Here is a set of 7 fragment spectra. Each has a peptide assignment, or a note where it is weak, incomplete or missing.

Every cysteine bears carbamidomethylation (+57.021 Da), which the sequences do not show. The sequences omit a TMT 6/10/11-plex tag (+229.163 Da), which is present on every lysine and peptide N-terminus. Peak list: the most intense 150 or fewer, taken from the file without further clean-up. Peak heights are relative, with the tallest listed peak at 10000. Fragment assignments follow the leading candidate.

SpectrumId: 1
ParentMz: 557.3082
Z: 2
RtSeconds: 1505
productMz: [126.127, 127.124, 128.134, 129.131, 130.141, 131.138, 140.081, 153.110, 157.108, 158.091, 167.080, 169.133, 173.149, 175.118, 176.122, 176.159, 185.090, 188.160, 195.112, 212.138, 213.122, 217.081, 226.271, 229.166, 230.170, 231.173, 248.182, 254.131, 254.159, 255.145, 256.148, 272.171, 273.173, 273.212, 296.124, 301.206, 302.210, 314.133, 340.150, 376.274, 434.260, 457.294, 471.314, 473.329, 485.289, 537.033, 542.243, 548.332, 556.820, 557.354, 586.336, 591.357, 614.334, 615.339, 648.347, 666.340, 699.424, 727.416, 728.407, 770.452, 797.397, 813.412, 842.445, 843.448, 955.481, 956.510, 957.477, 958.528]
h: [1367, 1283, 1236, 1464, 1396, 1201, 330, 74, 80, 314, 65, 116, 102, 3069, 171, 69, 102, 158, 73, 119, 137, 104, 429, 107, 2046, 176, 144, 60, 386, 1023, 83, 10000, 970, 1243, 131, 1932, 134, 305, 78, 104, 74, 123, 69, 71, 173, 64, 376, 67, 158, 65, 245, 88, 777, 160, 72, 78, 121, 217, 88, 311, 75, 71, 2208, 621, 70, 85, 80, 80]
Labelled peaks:
* 126.127 = reporter
* 127.124 = reporter
* 128.134 = reporter
* 129.131 = reporter
* 130.141 = reporter
* 131.138 = reporter
* 157.108 = y1-H2O
* 158.091 = y1-NH3
* 167.080 = internal PS-H2O
* 175.118 = y1
* 176.122 = y1+i
* 185.090 = internal PS
* 217.081 = internal SE
* 230.170 = tag ion
* 231.173 = tag ion+i
* 254.159 = y2-H2O
* 255.145 = y2-NH3
* 256.148 = y2-NH3+i
* 272.171 = y2
* 273.173 = y2+i
* 273.212 = a1
* 296.124 = internal PSE-H2O
* 301.206 = b1
* 302.210 = b1+i
* 314.133 = internal PSE
* 457.294 = a3
* 485.289 = b3
* 542.243 = internal PSEID
* 586.336 = a4
* 614.334 = b4
* 615.339 = b4+i
* 699.424 = a5
* 727.416 = b5
* 813.412 = y7
* 842.445 = b6
* 843.448 = b6+i
Top hit: APSEIDPR (probable, 85%)
Modifications: only the fixed ones | Residues the ladder does not order: P2-S3

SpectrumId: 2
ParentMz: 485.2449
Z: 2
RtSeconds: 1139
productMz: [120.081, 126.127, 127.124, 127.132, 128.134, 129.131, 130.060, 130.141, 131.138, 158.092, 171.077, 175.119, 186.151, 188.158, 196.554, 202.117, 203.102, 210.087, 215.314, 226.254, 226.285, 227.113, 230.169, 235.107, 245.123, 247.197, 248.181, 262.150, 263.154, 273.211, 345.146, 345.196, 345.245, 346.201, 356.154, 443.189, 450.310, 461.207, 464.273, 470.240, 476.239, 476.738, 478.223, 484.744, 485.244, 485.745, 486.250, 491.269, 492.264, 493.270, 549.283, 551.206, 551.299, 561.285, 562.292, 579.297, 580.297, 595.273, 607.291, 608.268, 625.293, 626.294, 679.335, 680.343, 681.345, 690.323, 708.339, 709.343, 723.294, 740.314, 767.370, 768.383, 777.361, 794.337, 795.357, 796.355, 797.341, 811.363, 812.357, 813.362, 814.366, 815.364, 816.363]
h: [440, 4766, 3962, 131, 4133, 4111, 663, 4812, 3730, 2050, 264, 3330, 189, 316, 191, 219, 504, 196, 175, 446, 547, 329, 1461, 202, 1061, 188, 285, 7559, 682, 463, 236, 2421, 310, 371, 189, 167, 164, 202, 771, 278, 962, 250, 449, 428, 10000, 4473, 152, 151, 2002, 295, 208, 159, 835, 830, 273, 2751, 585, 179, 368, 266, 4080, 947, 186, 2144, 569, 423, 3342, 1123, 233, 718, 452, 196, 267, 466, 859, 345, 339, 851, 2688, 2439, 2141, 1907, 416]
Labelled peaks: -
Top hit: unknown

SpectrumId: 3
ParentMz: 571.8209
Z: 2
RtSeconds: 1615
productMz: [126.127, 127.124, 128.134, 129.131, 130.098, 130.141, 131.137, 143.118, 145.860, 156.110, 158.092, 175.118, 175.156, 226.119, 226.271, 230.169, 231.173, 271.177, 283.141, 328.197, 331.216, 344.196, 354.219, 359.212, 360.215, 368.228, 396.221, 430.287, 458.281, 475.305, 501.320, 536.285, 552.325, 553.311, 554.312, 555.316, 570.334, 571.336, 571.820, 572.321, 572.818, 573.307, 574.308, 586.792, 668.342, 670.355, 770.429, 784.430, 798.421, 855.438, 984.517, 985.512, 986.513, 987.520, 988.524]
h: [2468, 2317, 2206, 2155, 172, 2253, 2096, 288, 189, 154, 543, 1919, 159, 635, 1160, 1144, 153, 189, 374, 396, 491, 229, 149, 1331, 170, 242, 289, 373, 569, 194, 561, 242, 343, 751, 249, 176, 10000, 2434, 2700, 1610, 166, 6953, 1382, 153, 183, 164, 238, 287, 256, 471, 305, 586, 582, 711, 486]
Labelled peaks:
* 126.127 = reporter
* 127.124 = reporter
* 128.134 = reporter
* 129.131 = reporter
* 130.141 = reporter
* 131.137 = reporter
* 158.092 = y1-NH3
* 175.118 = y1
* 226.119 = internal PQ
* 230.169 = tag ion
* 231.173 = tag ion+i
* 271.177 = y2-NH3
* 283.141 = internal PQG
* 328.197 = y3-NH3
* 331.216 = a1
* 359.212 = b1
* 360.215 = b1+i
* 396.221 = internal PQGL
* 430.287 = a2
* 458.281 = b2
* 553.311 = y5-NH3
* 554.312 = y5-NH3+i
* 555.316 = y5-NH3+2i
* 571.820 = p²⁺
* 572.321 = p²⁺+i
* 572.818 = p²⁺+2i
* 668.342 = y6-NH3
* 670.355 = b4
* 784.430 = y7
* 798.421 = b5
* 855.438 = b6
Top hit: EVDPQGLR (probable, 85%)
Modifications: only the fixed ones | Residues the ladder does not order: D3-P4

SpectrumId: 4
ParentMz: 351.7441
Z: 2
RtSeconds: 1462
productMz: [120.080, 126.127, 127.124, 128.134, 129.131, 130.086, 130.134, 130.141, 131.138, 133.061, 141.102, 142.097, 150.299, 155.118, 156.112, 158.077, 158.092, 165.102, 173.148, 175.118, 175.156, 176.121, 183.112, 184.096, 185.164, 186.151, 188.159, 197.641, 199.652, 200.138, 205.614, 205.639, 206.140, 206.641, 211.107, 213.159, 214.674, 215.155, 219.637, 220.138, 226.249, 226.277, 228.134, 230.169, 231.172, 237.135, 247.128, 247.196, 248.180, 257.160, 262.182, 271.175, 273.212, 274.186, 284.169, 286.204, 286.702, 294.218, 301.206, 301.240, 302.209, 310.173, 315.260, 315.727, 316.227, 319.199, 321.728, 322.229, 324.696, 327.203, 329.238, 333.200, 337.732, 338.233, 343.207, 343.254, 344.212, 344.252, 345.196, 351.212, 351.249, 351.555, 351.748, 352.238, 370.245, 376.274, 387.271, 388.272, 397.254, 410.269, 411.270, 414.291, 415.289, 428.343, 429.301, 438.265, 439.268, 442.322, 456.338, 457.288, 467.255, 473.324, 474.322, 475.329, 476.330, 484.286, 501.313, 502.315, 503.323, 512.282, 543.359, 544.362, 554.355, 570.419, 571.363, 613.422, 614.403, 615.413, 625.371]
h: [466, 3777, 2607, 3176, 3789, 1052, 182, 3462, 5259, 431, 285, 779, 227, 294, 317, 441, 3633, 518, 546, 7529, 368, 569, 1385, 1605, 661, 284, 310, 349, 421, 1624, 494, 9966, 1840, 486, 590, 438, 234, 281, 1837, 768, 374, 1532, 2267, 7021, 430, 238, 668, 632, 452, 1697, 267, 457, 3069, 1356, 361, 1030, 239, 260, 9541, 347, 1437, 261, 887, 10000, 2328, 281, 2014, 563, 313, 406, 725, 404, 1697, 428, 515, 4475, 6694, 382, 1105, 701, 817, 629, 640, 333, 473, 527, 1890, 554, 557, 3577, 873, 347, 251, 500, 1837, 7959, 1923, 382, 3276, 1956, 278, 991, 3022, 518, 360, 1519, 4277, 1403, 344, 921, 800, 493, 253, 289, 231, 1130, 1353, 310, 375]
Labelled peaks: -
Top hit: no confident match

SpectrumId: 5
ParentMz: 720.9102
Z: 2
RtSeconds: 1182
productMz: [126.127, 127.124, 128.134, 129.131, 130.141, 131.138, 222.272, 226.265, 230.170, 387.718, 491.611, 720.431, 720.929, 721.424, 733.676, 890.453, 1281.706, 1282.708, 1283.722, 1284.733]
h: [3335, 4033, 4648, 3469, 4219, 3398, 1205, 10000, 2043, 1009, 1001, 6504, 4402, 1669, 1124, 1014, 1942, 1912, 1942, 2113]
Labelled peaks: -
Top hit: unknown

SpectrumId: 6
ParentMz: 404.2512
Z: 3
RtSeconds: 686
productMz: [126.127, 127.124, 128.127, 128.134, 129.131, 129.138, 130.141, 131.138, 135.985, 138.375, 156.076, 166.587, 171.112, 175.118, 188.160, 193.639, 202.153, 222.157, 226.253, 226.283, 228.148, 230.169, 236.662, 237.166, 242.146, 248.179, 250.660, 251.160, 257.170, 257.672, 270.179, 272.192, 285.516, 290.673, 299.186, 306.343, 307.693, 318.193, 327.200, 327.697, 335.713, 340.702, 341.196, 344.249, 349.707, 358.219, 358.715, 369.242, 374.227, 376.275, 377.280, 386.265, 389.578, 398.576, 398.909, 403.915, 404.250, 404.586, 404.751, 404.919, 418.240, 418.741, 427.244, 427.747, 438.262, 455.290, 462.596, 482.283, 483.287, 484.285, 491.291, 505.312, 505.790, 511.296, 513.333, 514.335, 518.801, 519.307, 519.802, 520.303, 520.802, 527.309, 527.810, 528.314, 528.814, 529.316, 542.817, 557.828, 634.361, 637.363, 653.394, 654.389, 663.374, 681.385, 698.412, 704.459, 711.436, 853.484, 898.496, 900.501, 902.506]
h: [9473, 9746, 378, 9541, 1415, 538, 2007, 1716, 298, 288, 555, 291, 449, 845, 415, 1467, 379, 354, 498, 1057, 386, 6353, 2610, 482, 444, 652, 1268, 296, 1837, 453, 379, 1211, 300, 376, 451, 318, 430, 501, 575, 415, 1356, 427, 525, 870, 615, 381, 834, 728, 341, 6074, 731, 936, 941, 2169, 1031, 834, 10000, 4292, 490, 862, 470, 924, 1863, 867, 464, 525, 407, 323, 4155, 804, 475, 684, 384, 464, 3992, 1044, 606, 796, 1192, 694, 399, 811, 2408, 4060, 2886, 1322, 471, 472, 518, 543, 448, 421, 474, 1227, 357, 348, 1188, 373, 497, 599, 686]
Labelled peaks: -
Top hit: not identified

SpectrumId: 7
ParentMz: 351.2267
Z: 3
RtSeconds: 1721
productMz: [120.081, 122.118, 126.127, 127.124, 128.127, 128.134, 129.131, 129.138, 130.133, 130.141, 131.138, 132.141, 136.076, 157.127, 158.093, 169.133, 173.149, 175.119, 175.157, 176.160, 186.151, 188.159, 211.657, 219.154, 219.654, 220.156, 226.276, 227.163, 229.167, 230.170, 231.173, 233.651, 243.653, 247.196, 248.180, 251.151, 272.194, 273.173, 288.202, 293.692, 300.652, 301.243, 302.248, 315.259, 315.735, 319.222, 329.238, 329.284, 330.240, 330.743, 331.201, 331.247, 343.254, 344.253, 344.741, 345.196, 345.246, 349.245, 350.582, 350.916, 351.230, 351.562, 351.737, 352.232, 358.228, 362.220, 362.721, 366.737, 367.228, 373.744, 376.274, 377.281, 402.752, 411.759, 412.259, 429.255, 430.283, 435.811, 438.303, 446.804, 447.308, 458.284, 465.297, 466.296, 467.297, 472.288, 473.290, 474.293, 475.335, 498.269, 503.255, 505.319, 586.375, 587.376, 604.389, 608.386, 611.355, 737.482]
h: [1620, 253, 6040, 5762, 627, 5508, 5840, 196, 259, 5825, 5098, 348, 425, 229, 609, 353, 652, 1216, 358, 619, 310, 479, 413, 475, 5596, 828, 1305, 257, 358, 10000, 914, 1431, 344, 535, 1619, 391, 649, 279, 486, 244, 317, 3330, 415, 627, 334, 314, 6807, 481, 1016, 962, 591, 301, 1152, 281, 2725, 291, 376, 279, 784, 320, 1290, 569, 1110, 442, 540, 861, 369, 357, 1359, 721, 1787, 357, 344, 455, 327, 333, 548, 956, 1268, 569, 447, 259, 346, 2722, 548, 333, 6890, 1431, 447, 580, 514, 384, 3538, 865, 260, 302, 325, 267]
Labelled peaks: -
Top hit: none found

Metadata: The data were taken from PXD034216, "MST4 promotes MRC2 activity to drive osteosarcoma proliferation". Sample species: Homo sapiens. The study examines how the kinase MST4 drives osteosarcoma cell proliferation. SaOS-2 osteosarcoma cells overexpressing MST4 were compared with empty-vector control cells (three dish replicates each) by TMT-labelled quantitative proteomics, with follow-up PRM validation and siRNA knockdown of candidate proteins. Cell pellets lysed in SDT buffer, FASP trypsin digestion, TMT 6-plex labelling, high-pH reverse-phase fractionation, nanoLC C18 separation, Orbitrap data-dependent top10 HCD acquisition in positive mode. Sample conditions: strain: SaOS-2; material: osteosarcoma cells; tmt mix: MST4 overexpression and empty vector control, three replicates each. The protease used was trypsin. Instrument: Orbitrap Fusion; fragmentation: HCD.